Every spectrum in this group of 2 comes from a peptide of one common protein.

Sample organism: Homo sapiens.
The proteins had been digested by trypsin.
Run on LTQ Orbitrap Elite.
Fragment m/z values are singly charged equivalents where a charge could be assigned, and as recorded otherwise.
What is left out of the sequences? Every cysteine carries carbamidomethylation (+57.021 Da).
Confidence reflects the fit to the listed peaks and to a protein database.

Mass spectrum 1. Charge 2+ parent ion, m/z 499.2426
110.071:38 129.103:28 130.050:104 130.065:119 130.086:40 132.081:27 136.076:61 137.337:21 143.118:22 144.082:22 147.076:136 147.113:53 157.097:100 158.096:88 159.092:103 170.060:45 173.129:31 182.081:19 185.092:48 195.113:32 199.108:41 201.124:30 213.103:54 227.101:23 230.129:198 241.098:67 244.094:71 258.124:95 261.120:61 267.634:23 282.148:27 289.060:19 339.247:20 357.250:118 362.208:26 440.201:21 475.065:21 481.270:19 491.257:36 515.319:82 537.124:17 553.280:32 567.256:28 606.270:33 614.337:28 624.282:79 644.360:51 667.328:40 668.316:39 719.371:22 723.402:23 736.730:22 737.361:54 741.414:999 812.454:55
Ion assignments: 147.08 is y1 | 261.12 is y2 | 185.09 is b2 | 282.15 is b3 | 567.26 is b6 | 624.28 is b7 | 737.36 is b8 | 130.05 is y1-NH3 | 244.09 is y2-NH3 | 606.27 is b7-H2O | 157.10 is a2
Assignment: SPPPGMGLNQ
How sure: 0.99

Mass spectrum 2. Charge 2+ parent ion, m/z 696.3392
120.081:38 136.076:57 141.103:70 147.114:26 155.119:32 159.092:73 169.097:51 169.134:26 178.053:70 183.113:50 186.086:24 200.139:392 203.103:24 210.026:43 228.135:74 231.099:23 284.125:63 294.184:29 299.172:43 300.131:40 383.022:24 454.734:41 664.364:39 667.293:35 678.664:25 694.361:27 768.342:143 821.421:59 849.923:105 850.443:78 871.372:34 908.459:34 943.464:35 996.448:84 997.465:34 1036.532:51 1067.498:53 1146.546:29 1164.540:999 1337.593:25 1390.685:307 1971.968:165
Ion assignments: 147.11 is y1 | 294.18 is y2 | 667.29 is y5 | 768.34 is y6 | 996.45 is y8 | 1067.50 is y9 | 1164.54 is y10 | 228.14 is b2 | 1146.55 is y10-H2O | 200.14 is a2 | 141.10 is internal PA-CO | 169.10 is internal PA | 203.10 is internal TE-CO | 231.10 is internal TE | 284.13 is internal PAD | 120.08 is imm F
Assignment: NLPADITEDEFK
How sure: 0.99

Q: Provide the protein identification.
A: Splicing factor, proline- and glutamine-rich (SFPQ, P23246).

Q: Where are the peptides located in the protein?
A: SPPPGMGLNQ (33-42), NLPADITEDEFK (303-314).

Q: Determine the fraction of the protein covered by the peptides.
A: Together they cover 22 out of 707 residues (3%).